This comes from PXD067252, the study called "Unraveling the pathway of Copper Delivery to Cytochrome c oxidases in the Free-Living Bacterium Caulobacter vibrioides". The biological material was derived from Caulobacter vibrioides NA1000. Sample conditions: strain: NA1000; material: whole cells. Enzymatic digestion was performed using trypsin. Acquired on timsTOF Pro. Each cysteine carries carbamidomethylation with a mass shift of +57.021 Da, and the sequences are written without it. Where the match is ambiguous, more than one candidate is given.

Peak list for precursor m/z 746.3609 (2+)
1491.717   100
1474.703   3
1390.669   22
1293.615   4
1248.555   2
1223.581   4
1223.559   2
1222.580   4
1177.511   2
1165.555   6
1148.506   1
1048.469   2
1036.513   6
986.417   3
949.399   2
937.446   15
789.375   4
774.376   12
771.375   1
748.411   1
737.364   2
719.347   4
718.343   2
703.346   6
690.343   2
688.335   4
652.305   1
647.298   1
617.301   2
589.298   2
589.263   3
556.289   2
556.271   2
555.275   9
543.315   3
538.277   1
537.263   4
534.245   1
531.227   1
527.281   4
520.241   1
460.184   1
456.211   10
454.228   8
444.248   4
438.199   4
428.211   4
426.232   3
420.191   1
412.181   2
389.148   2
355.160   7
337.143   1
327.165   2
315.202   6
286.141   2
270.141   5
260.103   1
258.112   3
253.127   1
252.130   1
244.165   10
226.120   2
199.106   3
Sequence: TPAGEVYACVEAPK
Assignment confidence: 99%
Elemental formula: C65H102N16O22S | Cleavages seen: 12 of 13 | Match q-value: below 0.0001 | Protein's organism: Caulobacter vibrioides | Measured neutral mass: 1490.707 Da
Fragment matches:
1491.717   100 prec
1474.703   3 unassigned
1390.669   22 y13
1293.615   4 y12
1248.555   2 b12
1223.581   4 y11 13C
1223.559   2 unassigned
1222.580   4 y11
1177.511   2 b11
1165.555   6 y10
1148.506   1 unassigned
1048.469   2 b10
1036.513   6 y9
986.417   3 unassigned
949.399   2 b9
937.446   15 y8
789.375   4 b8
774.376   12 y7
771.375   1 b8-H2O
748.411   1 unassigned
737.364   2 prec-H2O(2+)
719.347   4 unassigned
718.343   2 b7
703.346   6 y6
690.343   2 a7
688.335   4 unassigned
652.305   1 unassigned
647.298   1 y12(2+)
617.301   2 unassigned
589.298   2 unassigned
589.263   3 unassigned
556.289   2 unassigned
556.271   2 unassigned
555.275   9 b6
543.315   3 y5
538.277   1 unassigned
537.263   4 b6-H2O
534.245   1 unassigned
531.227   1 unassigned
527.281   4 a6
520.241   1 unassigned
460.184   1 int(ACVE)
456.211   10 b5
454.228   8 int(PAGEV)
444.248   4 y4
438.199   4 b5-H2O
428.211   4 a5
426.232   3 y4-H2O
420.191   1 unassigned
412.181   2 unassigned
389.148   2 int(CVE)
355.160   7 int(PAGE)
337.143   1 unassigned
327.165   2 b4
315.202   6 y3
286.141   2 int(GEV)
270.141   5 b3
260.103   1 unassigned
258.112   3 unassigned
253.127   1 unassigned
252.130   1 b3-H2O
244.165   10 y2
226.120   2 int(PAG)
199.106   3 b2